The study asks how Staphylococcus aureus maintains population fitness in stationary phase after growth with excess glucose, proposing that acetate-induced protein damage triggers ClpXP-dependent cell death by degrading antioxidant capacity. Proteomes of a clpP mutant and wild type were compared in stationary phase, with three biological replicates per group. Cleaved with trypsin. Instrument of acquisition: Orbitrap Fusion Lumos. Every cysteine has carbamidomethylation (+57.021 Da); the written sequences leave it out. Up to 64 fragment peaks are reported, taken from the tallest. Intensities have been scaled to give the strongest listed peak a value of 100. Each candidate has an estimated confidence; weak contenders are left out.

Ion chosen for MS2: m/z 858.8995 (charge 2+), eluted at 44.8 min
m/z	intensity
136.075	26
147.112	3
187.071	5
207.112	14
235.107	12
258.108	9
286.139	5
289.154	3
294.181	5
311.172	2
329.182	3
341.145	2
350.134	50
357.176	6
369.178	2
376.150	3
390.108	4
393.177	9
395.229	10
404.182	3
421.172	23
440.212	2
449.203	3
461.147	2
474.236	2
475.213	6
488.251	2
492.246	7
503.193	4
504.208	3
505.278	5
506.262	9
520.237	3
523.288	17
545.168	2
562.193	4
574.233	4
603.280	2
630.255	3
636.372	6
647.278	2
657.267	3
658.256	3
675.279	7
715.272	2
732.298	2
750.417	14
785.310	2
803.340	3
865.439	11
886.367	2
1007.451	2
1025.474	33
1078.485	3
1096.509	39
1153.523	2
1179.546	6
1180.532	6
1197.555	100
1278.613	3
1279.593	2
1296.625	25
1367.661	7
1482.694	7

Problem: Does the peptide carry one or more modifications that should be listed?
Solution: No, there is none to report.

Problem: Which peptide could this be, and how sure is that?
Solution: YADAVTACDNIQTFK
Conf.: 99%

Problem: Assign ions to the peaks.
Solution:
1197.56  y10
350.13  b3
1096.51  y9
1025.47  y8
136.08  Imm-Y
1296.63  y11
421.17  b4
523.29  y4
207.11  a2
750.42  y6
235.11  b2
865.44  y7
395.23  y3
506.26  y4-NH3
258.11  int(ADA)
393.18  a4
1482.69  y13
1367.66  y12
492.25  a5
1179.55  y10-H2O
1180.53  y10-NH3
636.37  y5
357.18  int(ADAV)
286.14  int(DAV)
505.28  y4-H2O
187.07  int(AD)
294.18  y2
390.11  int(CDN)
503.19  int(CDNI)
147.11  y1
520.24  b5
1278.61  y11-H2O
461.15  int(ACDN)
1279.59  y11-NH3
603.28  b6-H2O

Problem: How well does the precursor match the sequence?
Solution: The theoretical value, m/z 858.8985, yields a relative error of +1.1 ppm.

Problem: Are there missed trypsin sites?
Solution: It has none.

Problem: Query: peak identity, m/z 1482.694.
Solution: The peak at m/z 1482.694 is assigned to y13, which represents the last 13 residues (DAVTACDNIQTFK), charge 1+.

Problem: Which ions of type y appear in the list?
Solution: y1, y2, y3, y4, y5, y6, y7, y8, y9, y10, y11, y12 and y13.